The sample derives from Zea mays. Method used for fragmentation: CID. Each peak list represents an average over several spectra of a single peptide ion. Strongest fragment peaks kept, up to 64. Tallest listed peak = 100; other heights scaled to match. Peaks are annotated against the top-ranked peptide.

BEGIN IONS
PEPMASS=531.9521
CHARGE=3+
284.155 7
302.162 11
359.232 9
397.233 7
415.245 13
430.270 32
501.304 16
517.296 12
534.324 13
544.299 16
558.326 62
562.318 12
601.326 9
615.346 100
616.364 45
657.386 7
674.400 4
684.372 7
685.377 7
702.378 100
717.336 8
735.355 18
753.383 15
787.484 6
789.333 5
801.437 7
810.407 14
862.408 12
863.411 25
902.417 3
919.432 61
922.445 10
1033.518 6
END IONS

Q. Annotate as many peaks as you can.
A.
m/z 359.23: y(3) +ALR
m/z 430.27: y(4) +A
m/z 501.30: y(5) +A
m/z 558.33: y(6) +G
m/z 615.35: y(7) +G
m/z 702.38: y(8) +S
m/z 862.41: y(9) +C[Carbamidomethyl]
m/z 919.43: y(10) +G
m/z 302.16: b(3) +TSL
m/z 415.25: b(4) +L
m/z 562.32: b(5) +F
m/z 684.37: y(8)-H2O
m/z 902.42: y(10)-NH3
m/z 284.16: b(3)-H2O
m/z 397.23: b(4)-H2O
m/z 544.30: b(5)-H2O
m/z 657.39: b(6)-H2O
m/z 534.32: a(5)

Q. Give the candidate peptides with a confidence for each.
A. TSLLFLGC[Carbamidomethyl]SGGAAALR - 0.99

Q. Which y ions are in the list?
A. y3, y4, y5, y6, y7, y8, y9 and y10.

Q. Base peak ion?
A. The signal at m/z 615.346 corresponds to y(7), namely the last 7 residues (GGAAALR), charge 1+.

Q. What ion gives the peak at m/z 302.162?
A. m/z 302.162 is due to b(3), that is, the first 3 residues (TSL), charge 1+.